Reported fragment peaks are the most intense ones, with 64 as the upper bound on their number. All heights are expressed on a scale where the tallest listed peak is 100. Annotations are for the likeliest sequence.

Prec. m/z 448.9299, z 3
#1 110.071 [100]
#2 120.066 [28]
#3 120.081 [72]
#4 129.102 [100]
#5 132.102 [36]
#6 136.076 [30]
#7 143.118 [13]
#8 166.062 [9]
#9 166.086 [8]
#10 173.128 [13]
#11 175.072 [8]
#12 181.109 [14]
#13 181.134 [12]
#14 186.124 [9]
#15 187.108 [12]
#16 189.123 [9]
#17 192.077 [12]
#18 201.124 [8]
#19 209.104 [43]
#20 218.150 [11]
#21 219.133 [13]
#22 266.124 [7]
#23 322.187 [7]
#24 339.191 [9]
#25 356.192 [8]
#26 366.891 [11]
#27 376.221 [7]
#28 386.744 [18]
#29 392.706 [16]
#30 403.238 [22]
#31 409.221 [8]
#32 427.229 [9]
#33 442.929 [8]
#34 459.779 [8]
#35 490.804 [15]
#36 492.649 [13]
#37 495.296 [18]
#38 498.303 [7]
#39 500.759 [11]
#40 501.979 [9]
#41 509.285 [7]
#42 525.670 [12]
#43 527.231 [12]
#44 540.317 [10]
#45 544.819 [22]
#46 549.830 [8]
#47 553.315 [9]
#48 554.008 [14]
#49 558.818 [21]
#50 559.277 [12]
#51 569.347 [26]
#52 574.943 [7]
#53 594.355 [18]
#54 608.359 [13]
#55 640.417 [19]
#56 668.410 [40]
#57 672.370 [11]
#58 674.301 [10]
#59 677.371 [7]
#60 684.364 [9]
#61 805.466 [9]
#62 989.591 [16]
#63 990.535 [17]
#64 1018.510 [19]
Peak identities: [(132.10, "y1 +L"), (219.13, "y2 +S"), (356.19, "y3 +H"), (427.23, "y4 +A"), (540.32, "y5 +I"), (677.37, "y6 +H"), (339.19, "y6(2+)"), (498.30, "b4"), (569.35, "b5 +A"), (668.41, "b6 +V"), (805.47, "b7 +H"), (403.24, "b7(2+)"), (459.78, "b8(2+) +I"), (989.59, "b9 +A"), (495.30, "b9(2+)"), (201.12, "y2-H2O"), (409.22, "y4-H2O"), (640.42, "a6"), (442.93, "p-H2O(3+)"), (322.19, "int(HIA)"), (110.07, "imm H")]
Best hit: LRDLAVHIAHSL
Confidence in the match: almost certain
PTMs: none
Precursor mass error: +0.4 ppm
Explained intensity: 35%
Backbone bonds with an ion: 8 of 11
Species: Homo sapiens
Neutral mass: 1343.768 Da

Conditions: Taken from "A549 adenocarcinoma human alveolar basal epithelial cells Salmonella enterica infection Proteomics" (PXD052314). The study covers Escherichia coli and Homo sapiens. Conditions of this sample: strain: A549; material: cells. Proteolytic digestion was not part of the sample preparation. Fragmentation was carried out by HCD, with Orbitrap Exploris 480 as the instrument.